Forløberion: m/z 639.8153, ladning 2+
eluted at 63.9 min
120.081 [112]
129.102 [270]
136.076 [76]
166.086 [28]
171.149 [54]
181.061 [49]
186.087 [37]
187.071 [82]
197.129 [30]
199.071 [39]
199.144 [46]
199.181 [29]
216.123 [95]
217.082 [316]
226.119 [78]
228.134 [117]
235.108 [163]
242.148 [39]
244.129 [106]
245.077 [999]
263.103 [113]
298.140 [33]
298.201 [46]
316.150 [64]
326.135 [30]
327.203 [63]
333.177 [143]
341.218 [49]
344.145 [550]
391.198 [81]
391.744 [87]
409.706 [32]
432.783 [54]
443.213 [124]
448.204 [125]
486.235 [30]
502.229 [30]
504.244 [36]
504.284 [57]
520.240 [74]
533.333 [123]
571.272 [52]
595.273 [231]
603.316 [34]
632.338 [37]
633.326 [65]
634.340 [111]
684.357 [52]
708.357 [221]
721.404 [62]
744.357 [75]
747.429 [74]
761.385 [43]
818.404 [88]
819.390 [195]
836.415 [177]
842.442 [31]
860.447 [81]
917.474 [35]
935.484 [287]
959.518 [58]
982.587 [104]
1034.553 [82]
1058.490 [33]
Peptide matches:
1. DEVVQIFDKEG (prob. 0.99)
Molecular formula: C56H87N13O21
Share of listed intensity explained: 72%
Backbone bonds with an ion: 7 of 10
Protein match: UMP-CMP kinase (CMPK1, P30085)
Location: 186-196
Ions assigned:
mz,ion
333.177,y3
448.204,y4
595.273,y5
298.140,y5 2+
708.357,y6
836.415,y7
935.484,y8
1034.553,y9
245.077,b2
344.145,b3
443.213,b4
571.272,b5
684.357,b6
187.071,y2-H2O
818.404,y7-H2O
819.390,y7-NH3
409.706,y7-H2O 2+
917.474,y8-H2O
326.135,b3-H2O
217.082,a2
316.150,a3
171.149,int. VV-CO
199.144,int. VV
228.134,int. VQ
235.108,int. FD-CO
242.148,int. QI
244.129,int. DK
263.103,int. FD
327.203,int. VVQ
341.218,int. VQI
391.198,int. FDK
504.244,int. QIFD
504.284,int. IFDK
520.240,int. FDKE
120.081,imm F

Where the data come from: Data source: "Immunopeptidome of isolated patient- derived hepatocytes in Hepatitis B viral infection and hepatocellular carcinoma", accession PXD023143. The sample analysed here came from Homo sapiens. Conditions of this sample: extract: HLA-I bound peptides (immunoprecipitation). The workflow contained no protease digestion step. Data were collected with HCD fragmentation on Orbitrap Fusion Lumos.